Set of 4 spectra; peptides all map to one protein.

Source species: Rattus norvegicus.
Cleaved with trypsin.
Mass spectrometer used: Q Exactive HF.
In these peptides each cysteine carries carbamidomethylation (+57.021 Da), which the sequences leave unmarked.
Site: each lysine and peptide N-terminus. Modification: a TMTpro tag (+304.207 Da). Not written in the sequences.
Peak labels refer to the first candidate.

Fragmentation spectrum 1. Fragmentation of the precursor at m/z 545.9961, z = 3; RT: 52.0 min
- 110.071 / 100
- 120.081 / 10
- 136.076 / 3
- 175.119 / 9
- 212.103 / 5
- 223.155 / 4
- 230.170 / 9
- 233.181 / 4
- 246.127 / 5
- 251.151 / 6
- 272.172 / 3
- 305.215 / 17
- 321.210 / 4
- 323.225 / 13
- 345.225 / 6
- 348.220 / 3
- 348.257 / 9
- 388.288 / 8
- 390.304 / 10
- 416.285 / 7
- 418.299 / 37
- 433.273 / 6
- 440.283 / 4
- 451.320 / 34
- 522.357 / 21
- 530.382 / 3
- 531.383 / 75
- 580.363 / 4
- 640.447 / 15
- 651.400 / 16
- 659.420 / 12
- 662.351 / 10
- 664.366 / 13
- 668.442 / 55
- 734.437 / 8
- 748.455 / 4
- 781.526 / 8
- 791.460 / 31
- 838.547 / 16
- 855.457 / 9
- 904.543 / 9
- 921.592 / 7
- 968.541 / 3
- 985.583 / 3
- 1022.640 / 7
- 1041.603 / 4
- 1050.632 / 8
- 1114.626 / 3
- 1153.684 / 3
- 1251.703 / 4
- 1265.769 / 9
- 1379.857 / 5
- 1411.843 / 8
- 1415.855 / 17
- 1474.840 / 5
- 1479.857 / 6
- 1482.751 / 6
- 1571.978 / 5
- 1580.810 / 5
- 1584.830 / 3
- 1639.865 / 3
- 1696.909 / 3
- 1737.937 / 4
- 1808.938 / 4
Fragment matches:
- immonium H, 110.071
- b(2), 531.383
- b(3), 668.442
- b(1), 418.299
- y(1), 451.320
- y(5)-CH4SO, 791.460
- y(2), 522.357
- cleaved tag, 305.215
- y(3), 651.400
- b(5), 838.547
- a(3), 640.447
- a(1), 390.304
- y(5), 855.457
- y(6)-CH4SO, 904.543
- y(4)-CH4SO, 734.437
- b(7)-CH4SO, 1050.632
- b(4), 781.526
- internal LH, 251.151
- y(7)-CH4SO, 1041.603
- internal LH-CO, 223.155
- b(6), 985.583
- b(7), 1114.626
- y(6), 968.541
Leading candidate: ILHLGM[Oxidation]EAK, probability 99%

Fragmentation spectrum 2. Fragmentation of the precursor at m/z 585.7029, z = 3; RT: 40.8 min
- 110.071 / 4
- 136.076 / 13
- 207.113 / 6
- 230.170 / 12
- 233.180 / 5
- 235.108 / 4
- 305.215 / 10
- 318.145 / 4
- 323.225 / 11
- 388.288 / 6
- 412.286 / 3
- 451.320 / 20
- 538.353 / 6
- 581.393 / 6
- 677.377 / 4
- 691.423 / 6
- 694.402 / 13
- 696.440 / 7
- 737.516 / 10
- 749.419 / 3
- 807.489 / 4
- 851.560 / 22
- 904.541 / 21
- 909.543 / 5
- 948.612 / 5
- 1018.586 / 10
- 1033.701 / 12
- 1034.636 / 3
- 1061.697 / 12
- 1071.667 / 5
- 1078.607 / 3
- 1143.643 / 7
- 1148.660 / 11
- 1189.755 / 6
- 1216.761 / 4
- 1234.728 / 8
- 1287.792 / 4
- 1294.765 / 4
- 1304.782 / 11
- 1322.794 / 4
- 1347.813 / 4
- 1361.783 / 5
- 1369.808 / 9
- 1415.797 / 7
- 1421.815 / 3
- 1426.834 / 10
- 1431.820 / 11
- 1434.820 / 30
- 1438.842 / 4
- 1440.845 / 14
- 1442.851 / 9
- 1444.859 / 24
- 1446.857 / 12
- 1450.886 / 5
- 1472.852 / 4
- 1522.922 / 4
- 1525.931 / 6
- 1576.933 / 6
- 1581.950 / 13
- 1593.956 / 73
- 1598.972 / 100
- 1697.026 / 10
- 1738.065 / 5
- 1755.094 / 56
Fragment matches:
- parent, 1755.094
- b(2), 851.560
- y(5), 904.541
- y(1), 451.320
- y(3), 694.402
- b(4), 1061.697
- a(4), 1033.701
- b(6), 1304.782
- cleaved tag, 305.215
- y(6), 1018.586
- b(1), 737.516
- b(5), 1189.755
- b(3), 948.612
- y(4), 807.489
- y(3)-NH3, 677.377
Leading candidate: KNPLQDK, probability 99%

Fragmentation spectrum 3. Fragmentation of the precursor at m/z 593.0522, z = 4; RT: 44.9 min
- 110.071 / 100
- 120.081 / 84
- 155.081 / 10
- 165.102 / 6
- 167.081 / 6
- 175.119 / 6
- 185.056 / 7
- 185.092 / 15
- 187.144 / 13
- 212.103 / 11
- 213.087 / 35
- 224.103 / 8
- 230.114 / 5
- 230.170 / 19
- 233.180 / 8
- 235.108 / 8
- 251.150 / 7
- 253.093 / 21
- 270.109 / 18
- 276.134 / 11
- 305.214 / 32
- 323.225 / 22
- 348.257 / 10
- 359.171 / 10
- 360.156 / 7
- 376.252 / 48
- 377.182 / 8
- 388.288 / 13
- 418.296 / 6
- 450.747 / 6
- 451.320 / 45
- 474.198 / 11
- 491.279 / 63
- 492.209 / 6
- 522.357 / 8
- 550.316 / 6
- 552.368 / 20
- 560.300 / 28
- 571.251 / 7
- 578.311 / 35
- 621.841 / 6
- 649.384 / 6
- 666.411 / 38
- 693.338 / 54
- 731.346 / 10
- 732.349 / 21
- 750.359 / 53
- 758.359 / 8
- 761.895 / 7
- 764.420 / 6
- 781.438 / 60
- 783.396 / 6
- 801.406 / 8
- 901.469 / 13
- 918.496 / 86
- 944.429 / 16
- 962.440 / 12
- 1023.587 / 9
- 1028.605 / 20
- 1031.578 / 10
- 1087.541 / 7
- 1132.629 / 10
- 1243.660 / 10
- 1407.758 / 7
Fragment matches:
- immonium H, 110.071
- y(5), 918.496
- immonium F, 120.081
- b(2), 491.279
- y(4), 781.438
- b(4), 693.338
- b(5), 750.359
- b(1), 376.252
- y(1), 451.320
- y(3), 666.411
- internal PD, 213.087
- b(3), 578.311
- cleaved tag, 305.214
- b(3)-H2O, 560.300
- b(5)-H2O, 732.349
- internal HD, 253.093
- y(2), 552.368
- internal DGP, 270.109
- b(7)-H2O, 944.429
- internal PD-CO, 185.092
- y(5)-NH3, 901.469
- b(7), 962.440
- internal QT-H2O, 212.103
- internal FQ, 276.134
- y(7), 1132.629
- y(6), 1031.578
- internal GP, 155.081
- a(1), 348.257
- internal FQT-H2O, 359.171
- y(8)-NH3, 1243.660
- internal FQT, 377.182
- y(10)^2, 761.895
- y(9), 1407.758
- internal PDF, 360.156
- internal IH, 251.150
- a(3), 550.316
- internal DFQT, 492.209
- y(8)-H2O^2, 621.841
- y(5)-H2O^2, 450.747
- y(3)-NH3, 649.384
- internal QT, 230.114
Leading candidate: ADSDGPDFQTIHDNTK, probability 99%

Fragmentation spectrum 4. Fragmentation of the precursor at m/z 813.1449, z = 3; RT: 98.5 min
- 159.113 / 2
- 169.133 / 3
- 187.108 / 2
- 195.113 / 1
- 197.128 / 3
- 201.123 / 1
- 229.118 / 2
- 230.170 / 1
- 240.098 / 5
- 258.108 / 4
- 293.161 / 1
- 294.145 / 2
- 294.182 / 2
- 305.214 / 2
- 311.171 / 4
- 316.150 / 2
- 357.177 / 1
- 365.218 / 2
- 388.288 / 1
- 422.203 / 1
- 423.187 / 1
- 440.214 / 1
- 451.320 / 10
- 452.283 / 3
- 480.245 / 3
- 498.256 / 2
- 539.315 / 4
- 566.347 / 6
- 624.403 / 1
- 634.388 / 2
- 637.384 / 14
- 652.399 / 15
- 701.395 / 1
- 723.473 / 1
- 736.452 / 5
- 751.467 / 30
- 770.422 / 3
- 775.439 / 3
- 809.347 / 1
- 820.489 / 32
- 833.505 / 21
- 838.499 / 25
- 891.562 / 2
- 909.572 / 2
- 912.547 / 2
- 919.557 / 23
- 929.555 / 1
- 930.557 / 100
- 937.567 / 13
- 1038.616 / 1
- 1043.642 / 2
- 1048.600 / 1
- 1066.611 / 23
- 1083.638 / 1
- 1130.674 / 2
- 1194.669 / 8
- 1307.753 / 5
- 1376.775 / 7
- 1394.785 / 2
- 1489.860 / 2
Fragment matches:
- y(6), 930.557
- b(5)-H2O, 820.489
- b(4), 751.467
- b(5), 838.499
- b(7), 1066.611
- b(6)-H2O, 919.557
- y(5), 833.505
- b(3), 652.399
- y(3), 637.384
- b(6), 937.567
- y(1), 451.320
- b(8), 1194.669
- b(10)-H2O, 1376.775
- y(2), 566.347
- y(4), 736.452
- b(9), 1307.753
- internal EQ-H2O, 240.098
- b(2), 539.315
- internal EQ, 258.108
- internal PV-CO, 169.133
- b(1), 452.283
- internal PPVAD, 480.245
- internal PV, 197.128
- b(10), 1394.785
- internal SVE, 316.150
- y(8), 1130.674
- internal VS, 187.108
- b(3)-H2O, 634.388
- a(6), 909.572
- b(11)-H2O, 1489.860
- internal PPV, 294.182
- y(6)-H2O, 912.547
- internal VE, 229.118
- internal VS-CO, 159.113
- internal PPVA, 365.218
- cleaved tag, 305.214
- y(7), 1043.642
- a(4), 723.473
- a(3), 624.403
- a(7), 1038.616
- internal VEQ, 357.177
- b(7)-H2O, 1048.600
- internal PP, 195.113
- internal SL, 201.123
Leading candidate: FSLVSVEQLSLPPVADK, probability 99%

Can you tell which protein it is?
Vacuolar protein sorting 13 homolog C (Vps13c, A0A8I5ZMR7).